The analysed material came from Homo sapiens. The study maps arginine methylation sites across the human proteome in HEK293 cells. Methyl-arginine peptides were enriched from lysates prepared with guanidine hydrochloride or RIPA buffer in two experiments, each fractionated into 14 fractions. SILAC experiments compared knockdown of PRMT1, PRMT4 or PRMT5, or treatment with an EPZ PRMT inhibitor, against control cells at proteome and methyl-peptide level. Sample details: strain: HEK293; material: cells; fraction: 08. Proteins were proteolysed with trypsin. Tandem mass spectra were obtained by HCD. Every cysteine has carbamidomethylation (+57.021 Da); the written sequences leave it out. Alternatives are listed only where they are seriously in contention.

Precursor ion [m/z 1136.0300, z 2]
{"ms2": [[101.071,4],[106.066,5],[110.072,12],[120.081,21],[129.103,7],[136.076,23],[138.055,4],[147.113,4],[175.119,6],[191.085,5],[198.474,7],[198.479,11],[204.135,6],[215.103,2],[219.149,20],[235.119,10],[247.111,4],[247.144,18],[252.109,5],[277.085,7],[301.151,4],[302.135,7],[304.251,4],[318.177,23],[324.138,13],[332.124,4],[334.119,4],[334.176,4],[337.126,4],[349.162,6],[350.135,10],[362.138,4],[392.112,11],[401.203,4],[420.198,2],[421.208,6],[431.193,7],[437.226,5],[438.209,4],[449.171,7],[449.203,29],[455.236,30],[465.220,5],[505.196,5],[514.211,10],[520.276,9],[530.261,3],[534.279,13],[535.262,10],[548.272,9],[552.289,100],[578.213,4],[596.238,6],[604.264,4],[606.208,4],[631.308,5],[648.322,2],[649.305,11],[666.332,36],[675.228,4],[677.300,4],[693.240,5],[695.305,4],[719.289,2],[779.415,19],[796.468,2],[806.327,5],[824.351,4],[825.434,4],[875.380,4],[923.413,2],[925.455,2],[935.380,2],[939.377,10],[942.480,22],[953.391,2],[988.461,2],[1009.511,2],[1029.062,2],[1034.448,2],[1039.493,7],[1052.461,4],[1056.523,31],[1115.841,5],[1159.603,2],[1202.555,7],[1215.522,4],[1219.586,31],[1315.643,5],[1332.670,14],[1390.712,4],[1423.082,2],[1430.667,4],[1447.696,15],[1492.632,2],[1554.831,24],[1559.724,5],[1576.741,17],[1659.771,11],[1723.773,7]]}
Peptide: VFSDVM[+15.9949]EDLYNYINPHNGK, secure, 99%
Mods: oxidation on M6
Monoisotopic mass: 2270.0314 Da
Measured neutral mass: 2270.045 Da
What each peak is:
110.072: immonium H
120.081: immonium F
129.103: y1-H2O
136.076: immonium Y
147.113: y1
204.135: y2
215.103: internal-DV
219.149: a2
235.119: internal-PH
247.111: internal-VM[+15.9949]
247.144: b2
252.109: internal-HN
277.085: internal-M[+15.9949]E
301.151: y3-NH3
302.135: internal-SDV
318.177: y3
332.124: internal-FSD-H2O
334.176: b3
349.162: internal-NPH
350.135: internal-FSD
362.138: internal-DVM[+15.9949]
392.112: internal-M[+15.9949]ED
421.208: a4
431.193: b4-H2O
437.226: y4-H2O
438.209: y4-NH3
449.171: internal-SDVM[+15.9949]
449.203: b4
455.236: y4
505.196: internal-M[+15.9949]EDL
520.276: a5
530.261: b5-H2O
535.262: y5-NH3
548.272: b5
552.289: y5
631.308: b6-CH4SO
649.305: y6-NH3
666.332: y6
677.300: b6-H2O
695.305: b6
779.415: y7
824.351: b7
875.380: b8-CH4SO
925.455: y8-NH3
939.377: b8
942.480: y8
988.461: b9-CH4SO
1039.493: y9-NH3
1052.461: b9
1056.523: y9
1202.555: y10-NH3
1215.522: b10
1219.586: y10
1315.643: y11-NH3
1332.670: y11
1430.667: y12-NH3
1447.696: y12
1492.632: b12
1559.724: y13-NH3
1576.741: y13
1659.771: y14-CH4SO
1723.773: y14